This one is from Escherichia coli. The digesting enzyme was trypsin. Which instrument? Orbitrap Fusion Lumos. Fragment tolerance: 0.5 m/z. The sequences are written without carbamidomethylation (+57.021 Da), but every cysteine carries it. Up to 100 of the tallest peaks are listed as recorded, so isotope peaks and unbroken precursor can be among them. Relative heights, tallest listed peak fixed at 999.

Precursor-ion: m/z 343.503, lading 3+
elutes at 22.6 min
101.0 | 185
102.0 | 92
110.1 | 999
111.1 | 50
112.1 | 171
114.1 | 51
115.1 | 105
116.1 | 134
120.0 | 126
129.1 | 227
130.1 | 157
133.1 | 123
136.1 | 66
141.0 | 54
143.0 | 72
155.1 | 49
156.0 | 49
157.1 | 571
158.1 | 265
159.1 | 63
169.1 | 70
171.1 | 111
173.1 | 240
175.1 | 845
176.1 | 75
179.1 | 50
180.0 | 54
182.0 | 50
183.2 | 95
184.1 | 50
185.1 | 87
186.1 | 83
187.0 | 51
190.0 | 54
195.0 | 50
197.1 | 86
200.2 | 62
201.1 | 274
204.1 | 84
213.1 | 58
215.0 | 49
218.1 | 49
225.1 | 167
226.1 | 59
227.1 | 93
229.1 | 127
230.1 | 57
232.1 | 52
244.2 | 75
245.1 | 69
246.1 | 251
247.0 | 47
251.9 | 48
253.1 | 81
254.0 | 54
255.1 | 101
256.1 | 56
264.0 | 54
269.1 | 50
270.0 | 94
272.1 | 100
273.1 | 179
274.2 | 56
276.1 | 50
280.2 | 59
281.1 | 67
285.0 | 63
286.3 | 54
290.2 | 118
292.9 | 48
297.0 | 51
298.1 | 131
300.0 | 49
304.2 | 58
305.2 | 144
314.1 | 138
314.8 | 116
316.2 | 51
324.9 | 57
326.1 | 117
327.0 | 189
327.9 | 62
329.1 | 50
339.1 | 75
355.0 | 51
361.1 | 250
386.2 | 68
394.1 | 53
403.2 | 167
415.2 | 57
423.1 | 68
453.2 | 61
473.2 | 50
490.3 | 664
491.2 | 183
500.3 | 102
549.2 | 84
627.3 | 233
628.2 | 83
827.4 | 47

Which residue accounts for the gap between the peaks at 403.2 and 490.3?
They sit 87.1 apart, and that matches serine (S) (residue mass 87.0).

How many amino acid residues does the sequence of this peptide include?
Residue count: 9.

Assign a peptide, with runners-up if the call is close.
ALGCHSIDR (almost certain, 99%)

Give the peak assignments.
175.1 [y1], 290.2 [y2], 403.2 [y3], 490.3 [y4], 246.1 [y4^2+], 627.3 [y5], 185.1 [b2], 270.0 [b5^2+], 272.1 [y2-H2O], 273.1 [y2-NH3], 157.1 [a2 or y1-H2O], 110.1 [H immonium], 491.2 [y4 M+1], 628.2 [y5 M+1]